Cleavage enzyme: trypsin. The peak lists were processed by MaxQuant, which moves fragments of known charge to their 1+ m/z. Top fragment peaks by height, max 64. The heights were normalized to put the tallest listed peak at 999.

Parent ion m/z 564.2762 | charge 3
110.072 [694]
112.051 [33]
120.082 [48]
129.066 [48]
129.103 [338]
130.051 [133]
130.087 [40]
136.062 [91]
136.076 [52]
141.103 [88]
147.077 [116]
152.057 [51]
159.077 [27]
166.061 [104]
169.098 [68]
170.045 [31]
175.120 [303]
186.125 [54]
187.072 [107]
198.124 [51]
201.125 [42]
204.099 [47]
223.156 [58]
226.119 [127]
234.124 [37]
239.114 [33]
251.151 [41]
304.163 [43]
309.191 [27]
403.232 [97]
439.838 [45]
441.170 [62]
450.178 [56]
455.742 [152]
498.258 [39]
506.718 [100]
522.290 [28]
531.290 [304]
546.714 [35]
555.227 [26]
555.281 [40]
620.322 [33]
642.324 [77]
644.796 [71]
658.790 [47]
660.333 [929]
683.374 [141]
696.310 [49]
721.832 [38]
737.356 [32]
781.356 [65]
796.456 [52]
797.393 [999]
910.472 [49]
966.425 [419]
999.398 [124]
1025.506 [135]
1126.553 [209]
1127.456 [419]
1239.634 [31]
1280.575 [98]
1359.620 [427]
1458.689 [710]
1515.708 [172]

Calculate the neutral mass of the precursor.
Subtract 1.00728 from the m/z and multiply the result by 3: 1689.807 Da.

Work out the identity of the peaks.
mz,ion
175.120,y1
304.163,y2
403.232,y3
531.290,y4
660.333,y5
797.393,y6
910.472,y7
455.742,y7 2+
1025.506,y8
1126.553,y9
1239.634,y10
620.322,y10 2+
186.125,b2
781.356,b7
644.796,b11 2+
642.324,y5-H2O
169.098,b2-NH3
683.374,b7-H3PO4
796.456,b8-H3PO4
223.156,internal-IH-CO
251.151,internal-IH
110.072,H immonium

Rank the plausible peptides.
KGS(ph)VLTDIHEQVER
Reliability: high, 99%

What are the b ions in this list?
b2, b7 and b11.

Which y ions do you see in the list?
y1, y2, y3, y4, y5, y6, y7, y8, y9 and y10.

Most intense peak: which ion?
The ion y6 accounts for m/z 797.393: the last 6 residues (HEQVER), charge 1+.